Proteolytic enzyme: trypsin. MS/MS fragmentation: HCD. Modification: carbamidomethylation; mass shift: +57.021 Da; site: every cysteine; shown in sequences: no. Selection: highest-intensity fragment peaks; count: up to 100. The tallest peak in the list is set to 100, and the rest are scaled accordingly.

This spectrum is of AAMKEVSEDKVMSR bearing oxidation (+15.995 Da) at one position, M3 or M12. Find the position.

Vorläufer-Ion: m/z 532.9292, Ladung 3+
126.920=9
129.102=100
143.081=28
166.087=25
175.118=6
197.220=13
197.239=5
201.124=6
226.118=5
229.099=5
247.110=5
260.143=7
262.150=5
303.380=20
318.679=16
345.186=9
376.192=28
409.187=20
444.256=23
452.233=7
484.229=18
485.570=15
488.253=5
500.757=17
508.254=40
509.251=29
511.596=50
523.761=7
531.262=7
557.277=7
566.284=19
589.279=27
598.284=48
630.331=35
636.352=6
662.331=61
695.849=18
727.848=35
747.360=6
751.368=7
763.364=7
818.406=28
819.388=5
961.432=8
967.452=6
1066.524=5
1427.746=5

The peptide is AAMKEVSEDKVM[+15.9949]SR, with the modification on M12. The assignment to M12 agrees with y4 at 508.254, y10(2+) at 598.284 and y11(2+) at 662.331, while the assignment to M3 does not.

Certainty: 99%
Assignments: 175.12 [y1]; 262.15 [y2]; 409.19 [y3]; 508.25 [y4]; 636.35 [y5]; 318.68 [y5(2+)]; 751.37 [y6]; 376.19 [y6(2+)]; 967.45 [y8]; 484.23 [y8(2+)]; 1066.52 [y9]; 598.28 [y10(2+)]; 662.33 [y11(2+)]; 727.85 [y12(2+)]; 485.57 [y12(3+)]; 763.36 [y13(2+)]; 509.25 [y13(3+)]; 143.08 [b2]; 531.26 [b5]; 630.33 [b6]; 961.43 [b9]; 345.19 [y3-CH4SO]; 444.26 [y4-CH4SO]; 452.23 [y8-CH4SO(2+)]; 566.28 [y10-CH4SO(2+)]; 589.28 [y10-H2O(2+)]; 695.85 [y12-CH4SO(2+)]; 511.60 [prec-CH4SO(3+)]; 247.11 [internal VM[+15.9949]]; 260.14 [internal MK]; 488.25 [internal MKEV]